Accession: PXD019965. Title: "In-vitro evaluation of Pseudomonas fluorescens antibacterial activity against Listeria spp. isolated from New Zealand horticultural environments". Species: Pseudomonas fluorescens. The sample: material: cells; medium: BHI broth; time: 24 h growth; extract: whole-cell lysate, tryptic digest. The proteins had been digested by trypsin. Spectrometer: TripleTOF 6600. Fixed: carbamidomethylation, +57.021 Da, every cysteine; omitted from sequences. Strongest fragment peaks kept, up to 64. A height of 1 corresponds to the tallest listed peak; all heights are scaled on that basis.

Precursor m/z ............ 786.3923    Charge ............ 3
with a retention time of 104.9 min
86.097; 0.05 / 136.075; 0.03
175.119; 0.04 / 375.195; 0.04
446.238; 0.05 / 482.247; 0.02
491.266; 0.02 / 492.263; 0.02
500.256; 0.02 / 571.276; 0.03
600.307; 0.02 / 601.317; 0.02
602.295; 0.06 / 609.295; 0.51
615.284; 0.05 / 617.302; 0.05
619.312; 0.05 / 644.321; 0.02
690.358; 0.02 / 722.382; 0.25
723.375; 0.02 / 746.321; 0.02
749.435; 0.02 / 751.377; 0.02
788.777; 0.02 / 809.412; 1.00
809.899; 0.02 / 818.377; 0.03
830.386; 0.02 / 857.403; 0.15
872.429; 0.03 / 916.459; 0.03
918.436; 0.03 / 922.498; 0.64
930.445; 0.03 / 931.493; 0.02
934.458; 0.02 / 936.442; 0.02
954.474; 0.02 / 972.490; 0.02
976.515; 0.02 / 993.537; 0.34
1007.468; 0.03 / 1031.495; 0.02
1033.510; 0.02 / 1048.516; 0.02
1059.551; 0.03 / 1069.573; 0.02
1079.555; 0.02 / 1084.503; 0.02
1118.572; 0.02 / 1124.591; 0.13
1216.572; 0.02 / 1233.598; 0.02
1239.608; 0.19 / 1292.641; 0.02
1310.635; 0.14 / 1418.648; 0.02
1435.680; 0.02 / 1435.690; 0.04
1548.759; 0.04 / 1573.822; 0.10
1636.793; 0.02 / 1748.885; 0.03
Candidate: QKQYAPMSIADMALSLYAAER
Match confidence: 0.99
Alternative assignments: none in contention
Mods: none; Calculated mass: 2356.1555 Da; Mass error: -0.2 ppm; Intensity explained: 81%; Bond coverage: 13 of 20; Protein: ATP synthase subunit alpha (atpA, C3K1E8); Protein positions: 434-454; Precursor neutral mass: 2356.155 Da; Order not shown by the fragments: Q1-A5, P6-S8, A19-E20
Explained peaks:
y1: 175.119
y3: 375.195
y4: 446.238
y5: 609.295
y6: 722.382
y7: 809.412
y8: 922.498
y9: 993.537
y10: 1124.591
y11: 1239.608
y12: 1310.635
b5: 619.312
b8: 934.458
b10: 1118.572
b11: 1233.598
b11^2+: 617.302
b13: 1435.680
b14: 1548.759
b16: 1748.885
y9-NH3: 976.515
y12-H2O: 1292.641
b5-H2O: 601.317
b5-NH3: 602.295
b7-NH3: 830.386
b11-NH3: 1216.572
b13-NH3: 1418.648
b15-NH3^2+: 809.899
PMSIA internal: 500.256
PMSIAD internal: 615.284
Imm-L/I: 86.097
Imm-Y: 136.075